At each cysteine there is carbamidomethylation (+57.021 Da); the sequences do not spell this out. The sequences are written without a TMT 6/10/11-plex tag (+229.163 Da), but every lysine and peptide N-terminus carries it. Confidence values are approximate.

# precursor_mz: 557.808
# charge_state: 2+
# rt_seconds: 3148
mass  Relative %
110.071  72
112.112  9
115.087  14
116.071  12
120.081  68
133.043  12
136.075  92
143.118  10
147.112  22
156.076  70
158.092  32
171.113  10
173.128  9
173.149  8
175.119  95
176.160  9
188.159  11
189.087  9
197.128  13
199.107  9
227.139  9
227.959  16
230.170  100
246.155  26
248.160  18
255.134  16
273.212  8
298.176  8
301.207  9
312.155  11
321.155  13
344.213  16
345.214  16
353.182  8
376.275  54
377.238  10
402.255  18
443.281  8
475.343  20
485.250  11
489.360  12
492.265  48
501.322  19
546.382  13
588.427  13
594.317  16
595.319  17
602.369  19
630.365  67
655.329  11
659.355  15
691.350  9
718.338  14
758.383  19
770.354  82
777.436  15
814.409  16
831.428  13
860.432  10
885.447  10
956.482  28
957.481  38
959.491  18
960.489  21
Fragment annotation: y1 +R 175.119 | y3 +FY 485.250 | y6 +TVE 814.409 | b1 +A 301.207 | b2 +T 402.255 | b3 +V 501.322 | b4 +E 630.365 | b5 +F 777.436 | y1-NH3 158.092 | y2-NH3 321.155 | a1 273.212 | a4 602.369 | imm. F 120.081 | imm. Y 136.075 | cleaved tag 230.170
Proposed peptide: ATVEFYR
Posterior probability: 95%
Modifications: only the fixed ones | Elemental formula: C49[13C]4H80N11[15N]O14 | Monoisotopic mass: 1113.6021 Da | Bonds covered: 6 of 6 | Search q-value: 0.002 | From protein: Cullin-5 (Cul5, Q9VAQ0) | Residues: 287-293 | Organism: Drosophila melanogaster | Observed mass: 1113.601 Da

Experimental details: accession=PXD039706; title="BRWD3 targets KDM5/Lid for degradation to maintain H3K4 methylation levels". The sample was prepared from Drosophila melanogaster. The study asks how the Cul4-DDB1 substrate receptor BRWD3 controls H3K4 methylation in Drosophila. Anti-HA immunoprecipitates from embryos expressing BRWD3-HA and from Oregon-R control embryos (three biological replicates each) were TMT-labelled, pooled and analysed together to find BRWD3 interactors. The sample: material: embryos; time: 18-24 h after egg laying; extract: anti-HA immunoprecipitation; mixed conditions: BRWD3-HA IP and Oregon-R control IP, 3 replicates each. Proteolysis was carried out with trypsin. These are HCD spectra acquired on Orbitrap Fusion.